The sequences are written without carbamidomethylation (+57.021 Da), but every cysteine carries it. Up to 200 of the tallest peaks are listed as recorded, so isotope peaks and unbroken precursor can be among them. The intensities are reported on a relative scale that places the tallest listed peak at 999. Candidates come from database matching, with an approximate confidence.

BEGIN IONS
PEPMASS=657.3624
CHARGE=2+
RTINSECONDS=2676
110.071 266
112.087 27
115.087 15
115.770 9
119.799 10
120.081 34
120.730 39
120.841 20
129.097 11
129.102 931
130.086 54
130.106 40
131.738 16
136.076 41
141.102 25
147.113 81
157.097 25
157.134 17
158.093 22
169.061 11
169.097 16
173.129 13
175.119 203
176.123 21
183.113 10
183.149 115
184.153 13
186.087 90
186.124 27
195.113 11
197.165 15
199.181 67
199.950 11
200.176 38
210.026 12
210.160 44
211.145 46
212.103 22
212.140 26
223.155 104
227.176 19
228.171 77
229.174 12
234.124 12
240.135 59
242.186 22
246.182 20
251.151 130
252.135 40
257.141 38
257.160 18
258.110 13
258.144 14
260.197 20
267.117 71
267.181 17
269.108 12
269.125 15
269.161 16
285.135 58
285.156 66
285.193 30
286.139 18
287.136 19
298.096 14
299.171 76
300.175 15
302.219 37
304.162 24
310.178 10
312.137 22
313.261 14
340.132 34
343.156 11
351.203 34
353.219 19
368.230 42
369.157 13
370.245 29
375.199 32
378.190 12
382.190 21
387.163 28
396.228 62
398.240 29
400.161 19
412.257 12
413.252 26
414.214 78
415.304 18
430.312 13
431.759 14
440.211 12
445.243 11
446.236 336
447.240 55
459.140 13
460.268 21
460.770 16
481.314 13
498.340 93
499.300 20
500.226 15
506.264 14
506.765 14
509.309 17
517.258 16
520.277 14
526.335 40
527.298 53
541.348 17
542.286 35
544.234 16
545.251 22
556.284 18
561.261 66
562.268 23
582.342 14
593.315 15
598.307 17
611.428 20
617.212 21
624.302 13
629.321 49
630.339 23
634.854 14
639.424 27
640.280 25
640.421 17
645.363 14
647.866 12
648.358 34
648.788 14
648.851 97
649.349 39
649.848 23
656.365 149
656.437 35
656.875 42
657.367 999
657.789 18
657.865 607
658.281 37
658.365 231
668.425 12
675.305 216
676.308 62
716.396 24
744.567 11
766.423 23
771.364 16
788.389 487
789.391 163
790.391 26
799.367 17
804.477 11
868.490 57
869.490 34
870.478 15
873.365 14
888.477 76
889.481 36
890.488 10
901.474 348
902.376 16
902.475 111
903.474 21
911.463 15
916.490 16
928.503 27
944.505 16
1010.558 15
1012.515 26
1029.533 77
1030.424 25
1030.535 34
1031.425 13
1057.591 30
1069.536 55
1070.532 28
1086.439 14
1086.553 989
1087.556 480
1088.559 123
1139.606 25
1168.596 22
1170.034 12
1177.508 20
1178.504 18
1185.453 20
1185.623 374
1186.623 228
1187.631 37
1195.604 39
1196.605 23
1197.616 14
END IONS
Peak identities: 175.12: y_1 +R; 304.16: y_2 +E; 375.20: y_3 +A; 446.24: y_4 +A; 561.26: y_5 +D; 675.31: y_6 +N; 788.39: y_7 +L; 901.47: y_8 +I; 1029.53: y_9 +Q; 1086.55: y_10 +G; 1185.62: y_11 +V; 593.32: y_11^2; 228.17: b_2 +KV; 285.19: b_3 +G; 413.25: b_4 +Q; 526.34: b_5 +I; 639.42: b_6 +L; 868.49: b_8 +ND; 1010.56: b_10 +AA; 1139.61: b_11 +E; 158.09: y_1-17; 287.14: y_2-17; 544.23: y_5-17; 771.36: y_7-17; 1012.52: y_9-17; 506.26: y_9-18^2; 1069.54: y_10-17; 1168.60: y_11-17; 210.16: b_2-18; 211.15: b_2-17; 267.18: b_3-18; 396.23: b_4-17; 509.31: b_5-17; 368.23: b_7-18^2; 200.18: a_2; 498.34: a_5; 611.43: a_6; 648.36: precursor-18^2; 648.85: precursor-17^2; 657.37: precursor^2; 129.10: int VG-28; 157.10: int VG; 186.09: int GQ; 199.18: int IL-28; 227.18: int IL; 258.11: int DAA; 285.16: int VGQ; 299.17: int GQI; 398.24: int VGQI; 412.26: int GQIL; 112.09: R-17 immonium; 130.11: int VG-28+i; 176.12: y_1+i; 229.17: b_2+i; 300.18: int GQI+i; 447.24: y_4+i; 506.77: y_9-18^2+i; 562.27: y_5+i; 649.35: precursor-17^2+i; 649.85: precursor-17^2+2i; 657.87: precursor^2+i; 658.37: precursor^2+2i; 676.31: y_6+i; 789.39: y_7+i; 790.39: y_7+2i; 869.49: b_8+i; 902.48: y_8+i; 903.47: y_8+2i; 1030.54: y_9+i; 1070.53: y_10-17+i; 1087.56: y_10+i; 1088.56: y_10+2i; 1186.62: y_11+i; 1187.63: y_11+2i
Proposed peptide: KVGQILNDAAER, 0.99
Modified residues: none | Explained intensity: 72% | Bond coverage: 11 of 11 | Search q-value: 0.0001 | Order not shown by the fragments: none

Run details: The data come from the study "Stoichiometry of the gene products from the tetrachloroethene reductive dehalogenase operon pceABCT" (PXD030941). Species sampled: Dehalobacter restrictus. Proteolysis: trypsin. Instrument: Orbitrap Exploris 480 (fragmentation by HCD).